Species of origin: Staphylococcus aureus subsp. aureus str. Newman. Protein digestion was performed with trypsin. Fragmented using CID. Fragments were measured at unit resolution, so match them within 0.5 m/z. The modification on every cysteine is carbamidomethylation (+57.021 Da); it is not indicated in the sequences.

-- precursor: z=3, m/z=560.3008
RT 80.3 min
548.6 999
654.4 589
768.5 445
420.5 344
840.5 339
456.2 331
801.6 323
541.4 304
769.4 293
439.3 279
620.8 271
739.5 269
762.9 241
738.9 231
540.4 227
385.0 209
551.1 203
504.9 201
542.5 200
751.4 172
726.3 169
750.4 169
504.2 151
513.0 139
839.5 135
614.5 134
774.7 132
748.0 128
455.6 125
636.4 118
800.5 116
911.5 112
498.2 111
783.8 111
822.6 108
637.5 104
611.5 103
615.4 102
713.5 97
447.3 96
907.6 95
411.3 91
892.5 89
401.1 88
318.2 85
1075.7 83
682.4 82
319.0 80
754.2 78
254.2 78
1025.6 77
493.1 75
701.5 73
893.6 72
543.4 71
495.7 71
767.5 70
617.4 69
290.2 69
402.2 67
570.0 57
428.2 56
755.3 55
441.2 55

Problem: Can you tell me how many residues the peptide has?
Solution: Residues: 17.

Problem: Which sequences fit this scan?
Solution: LANEILDAANNTGGAVK(+8.01), 0.99

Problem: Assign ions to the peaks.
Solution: y2 254.2, y8++ 385.0, y9-H2O++ or b4-NH3 411.3, y9++ 420.5, b4 428.2, y5 439.3, b9++ or y10++ 456.2, y6 540.4, b5 541.4, y12++ 570.0, y13-H2O++ 617.4, b12++ 620.8, b6-H2O or y7-H2O 636.4, y7 or b6 654.4, b15++ 713.5, y15++ 748.0, y8-H2O 750.4, b7-H2O or y8-NH3 751.4, b16++ 762.9, y8 768.5, y9 839.5, b8 840.5, y10-H2O 892.5, b9 911.5